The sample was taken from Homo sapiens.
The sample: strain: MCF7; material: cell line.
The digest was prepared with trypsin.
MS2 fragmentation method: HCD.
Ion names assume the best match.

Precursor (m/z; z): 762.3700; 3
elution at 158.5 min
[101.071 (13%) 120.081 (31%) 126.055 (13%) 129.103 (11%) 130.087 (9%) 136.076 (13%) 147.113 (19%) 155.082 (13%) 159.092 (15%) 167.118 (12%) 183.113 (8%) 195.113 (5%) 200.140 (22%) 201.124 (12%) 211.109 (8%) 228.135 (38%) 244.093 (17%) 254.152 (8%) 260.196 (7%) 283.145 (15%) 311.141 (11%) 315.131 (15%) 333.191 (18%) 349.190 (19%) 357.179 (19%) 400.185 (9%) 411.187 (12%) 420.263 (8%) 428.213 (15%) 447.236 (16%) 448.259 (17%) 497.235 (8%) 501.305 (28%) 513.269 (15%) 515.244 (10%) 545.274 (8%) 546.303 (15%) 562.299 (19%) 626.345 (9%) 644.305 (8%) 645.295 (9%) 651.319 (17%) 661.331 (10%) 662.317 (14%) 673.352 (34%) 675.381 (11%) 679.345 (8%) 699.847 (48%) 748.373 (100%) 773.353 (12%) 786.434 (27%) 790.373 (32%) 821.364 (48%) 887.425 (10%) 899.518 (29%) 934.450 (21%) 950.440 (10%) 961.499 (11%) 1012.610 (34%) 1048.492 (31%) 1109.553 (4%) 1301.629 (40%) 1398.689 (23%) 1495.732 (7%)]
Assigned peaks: 147.113 -> y1 | 333.191 -> y2 | 447.236 -> y3 | 546.303 -> y4 | 661.331 -> y5 | 821.364 -> y6 | 411.187 -> y6++ | 934.450 -> y7 | 1048.492 -> y8 | 1301.629 -> y11 | 651.319 -> y11++ | 1398.689 -> y12 | 699.847 -> y12++ | 1495.732 -> y13 | 748.373 -> y13++ | 228.135 -> b2 | 357.179 -> b3 | 428.213 -> b4 | 515.244 -> b5 | 662.317 -> b6 | 790.373 -> b7 | 887.425 -> b8 | 129.103 -> y1-H2O | 130.087 -> y1-NH3 | 211.109 -> b2-NH3 | 497.235 -> b5-H2O | 644.305 -> b6-H2O | 645.295 -> b6-NH3 | 773.353 -> b7-NH3 | 200.140 -> a2 | 155.082 -> int PG | 167.118 -> int PP-CO | 195.113 -> int PP | 244.093 -> int NE | 254.152 -> int PGV | 315.131 -> int NEA | 349.190 -> int PPPG | 448.259 -> int PPPGV | 562.299 -> int PPPGVN | 101.071 -> immonium Q | 120.081 -> immonium F | 159.092 -> immonium W
Putative peptide: LNEASFQPPPGVNIC[Carbamidomethyl]DVNWK
Confidence: high
Modified residues: carbamidomethylation on C15 | Calculated mass: 2284.0947 Da | Precursor mass error: -2.8 ppm | Share of listed intensity explained: 72% | Backbone bonds with an ion: 16 of 19 | From protein: Synaptophysin-like protein 1 (SYPL1, Q16563) | Species: Homo sapiens | Measured neutral mass: 2284.088 Da | Residues whose order the peaks leave open: L1-N2, P10-V12